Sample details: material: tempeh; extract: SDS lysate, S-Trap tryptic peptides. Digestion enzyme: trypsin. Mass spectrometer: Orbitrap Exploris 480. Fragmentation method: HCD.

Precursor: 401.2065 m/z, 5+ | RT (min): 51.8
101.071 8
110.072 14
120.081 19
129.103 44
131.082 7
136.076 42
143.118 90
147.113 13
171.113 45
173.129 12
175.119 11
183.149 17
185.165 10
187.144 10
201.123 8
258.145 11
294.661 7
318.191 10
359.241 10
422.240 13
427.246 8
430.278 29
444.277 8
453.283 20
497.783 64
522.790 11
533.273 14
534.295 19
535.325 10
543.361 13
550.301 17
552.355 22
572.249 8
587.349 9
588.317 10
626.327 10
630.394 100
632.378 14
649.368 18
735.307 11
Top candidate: TYHVGDYVDVKVN(deam)GAVHK (medium)
Observed mass: 2000.996 Da
Marked peaks: y1 (147.11); y6 (626.33); y8++ (427.25); y9+++ (318.19); y10++ (534.30); y1-H2O (129.10); imm(H) (110.07); imm(Y) (136.08)